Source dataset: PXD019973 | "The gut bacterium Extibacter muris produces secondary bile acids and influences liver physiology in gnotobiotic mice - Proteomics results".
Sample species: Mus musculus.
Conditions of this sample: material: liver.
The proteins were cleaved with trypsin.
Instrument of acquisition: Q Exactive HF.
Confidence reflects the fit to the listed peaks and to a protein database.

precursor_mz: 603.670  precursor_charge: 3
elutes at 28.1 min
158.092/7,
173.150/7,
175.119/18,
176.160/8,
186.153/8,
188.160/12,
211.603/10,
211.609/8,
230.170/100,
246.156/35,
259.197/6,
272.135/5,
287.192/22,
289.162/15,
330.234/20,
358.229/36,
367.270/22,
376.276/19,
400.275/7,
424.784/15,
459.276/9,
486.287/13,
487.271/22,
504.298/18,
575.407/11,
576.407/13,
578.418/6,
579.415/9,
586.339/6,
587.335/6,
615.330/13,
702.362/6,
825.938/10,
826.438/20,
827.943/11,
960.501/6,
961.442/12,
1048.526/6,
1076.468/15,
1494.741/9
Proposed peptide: [+229.1629]-GAEQSGSDDK[+229.1629]K[+229.1629]
Match probability: 0.99
Alternatives: n/a
Modified residues: a TMT 6/10/11-plex tag on the N-terminus, a TMT 6/10/11-plex tag on K10 and a TMT 6/10/11-plex tag on K11 | Chemical formula: C67[13C]12H132N17[15N]3O27 | Calculated monoisotopic mass: 1807.9884 Da | Explained intensity: 54% | Bonds covered: 8 of 10 | Species: Mus musculus | Neutral mass: 1807.988 Da | Residues whose order the peaks leave open: G6-D8
Fragment ions: 230.170 (intact tag), 358.229 (b2), 367.270 (y2(2+)), 287.192 (b1), 487.271 (b3), 330.234 (a2), 376.276 (y1), 1076.468 (b9), 424.784 (y3(2+)), 615.330 (b4), 961.442 (b8), 459.276 (a3), 259.197 (a1), 587.335 (a4), 702.362 (b5)